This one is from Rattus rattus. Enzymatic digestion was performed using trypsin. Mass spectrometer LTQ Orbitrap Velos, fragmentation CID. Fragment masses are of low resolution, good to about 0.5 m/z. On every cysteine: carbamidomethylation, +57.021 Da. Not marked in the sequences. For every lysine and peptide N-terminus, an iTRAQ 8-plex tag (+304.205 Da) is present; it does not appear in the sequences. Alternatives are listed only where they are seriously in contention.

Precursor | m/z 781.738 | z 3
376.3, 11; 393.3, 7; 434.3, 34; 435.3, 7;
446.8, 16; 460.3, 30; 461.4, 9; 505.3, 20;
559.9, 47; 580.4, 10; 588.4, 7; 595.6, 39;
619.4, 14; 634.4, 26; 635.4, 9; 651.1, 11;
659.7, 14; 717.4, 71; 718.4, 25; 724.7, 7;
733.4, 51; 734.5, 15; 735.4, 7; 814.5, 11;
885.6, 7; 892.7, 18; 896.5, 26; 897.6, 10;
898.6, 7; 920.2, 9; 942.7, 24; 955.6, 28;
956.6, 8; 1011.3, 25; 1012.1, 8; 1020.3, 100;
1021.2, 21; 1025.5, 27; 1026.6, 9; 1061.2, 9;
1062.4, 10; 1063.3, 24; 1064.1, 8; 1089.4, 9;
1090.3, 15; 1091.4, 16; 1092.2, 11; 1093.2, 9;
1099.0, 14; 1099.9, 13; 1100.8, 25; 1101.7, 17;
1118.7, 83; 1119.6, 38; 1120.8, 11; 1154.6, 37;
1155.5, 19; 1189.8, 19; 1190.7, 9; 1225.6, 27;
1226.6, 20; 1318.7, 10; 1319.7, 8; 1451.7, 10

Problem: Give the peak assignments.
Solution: 434.3 -> b_1, 435.3 -> b_1 13C, 446.8 -> y_5^2, 460.3 -> y_4, 461.4 -> y_4 13C, 505.3 -> b_2, 559.9 -> y_7^2, 595.6 -> y_8^2, 619.4 -> b_3, 717.4 -> b_10-H2O^2, 724.7 -> y_10^2, 733.4 -> b_4, 734.5 -> b_4 13C, 892.7 -> y_5, 896.5 -> b_5, 897.6 -> b_5 13C, 920.2 -> y_13^2, 942.7 -> b_11^2, 955.6 -> y_14^2, 1025.5 -> b_6, 1026.6 -> b_6 13C, 1118.7 -> y_7, 1119.6 -> y_7 13C, 1154.6 -> b_7, 1155.5 -> b_7 13C, 1189.8 -> y_8, 1190.7 -> y_8 13C, 1225.6 -> b_8, 1226.6 -> b_8 13C, 1318.7 -> y_9, 1319.7 -> y_9 13C, 1451.7 -> b_10

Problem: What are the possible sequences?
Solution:
- EANNYEEAPEKPTSR, 99%

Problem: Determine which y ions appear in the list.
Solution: y4, y5, y7, y8, y9, y10, y13 and y14.